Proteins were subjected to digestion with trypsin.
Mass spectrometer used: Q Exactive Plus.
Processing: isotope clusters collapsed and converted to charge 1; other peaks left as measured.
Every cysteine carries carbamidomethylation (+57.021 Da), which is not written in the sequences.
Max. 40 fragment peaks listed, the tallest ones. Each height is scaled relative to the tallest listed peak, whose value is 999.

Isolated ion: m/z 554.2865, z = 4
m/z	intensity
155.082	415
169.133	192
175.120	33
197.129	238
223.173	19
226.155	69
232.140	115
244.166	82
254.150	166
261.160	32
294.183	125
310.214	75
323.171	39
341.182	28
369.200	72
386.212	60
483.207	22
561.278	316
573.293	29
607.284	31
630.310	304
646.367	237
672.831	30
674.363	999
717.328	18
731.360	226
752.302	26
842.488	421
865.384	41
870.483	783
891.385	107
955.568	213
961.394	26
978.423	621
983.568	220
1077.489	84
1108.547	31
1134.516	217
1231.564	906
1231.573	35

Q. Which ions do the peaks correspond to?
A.
175.12: y(1)
232.14: y(2)
369.20: y(3)
573.29: y(5)
630.31: y(6)
731.36: y(7)
891.39: y(8)
978.42: y(9)
1077.49: y(10)
1134.52: y(11)
1231.56: y(12)
672.83: y(13)²⁺
561.28: b(5)
674.36: b(6)
386.21: b(7)²⁺
870.48: b(8)
983.57: b(9)
961.39: y(9)-NH3
607.28: y(12)-H2O²⁺
646.37: a(6)
842.49: a(8)
955.57: a(9)
155.08: internal-PG
169.13: internal-PV-CO
197.13: internal-PV
254.15: internal-PGV
310.21: internal-LPV
341.18: internal-PGVS

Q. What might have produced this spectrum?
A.
1. RFAEGLPVLPGVSCTGGFHGR (99%)

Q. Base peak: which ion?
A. The ion at m/z 674.363 is b(6), corresponding to the first 6 residues (RFAEGL), charge 1+.

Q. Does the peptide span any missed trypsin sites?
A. 1, after R1.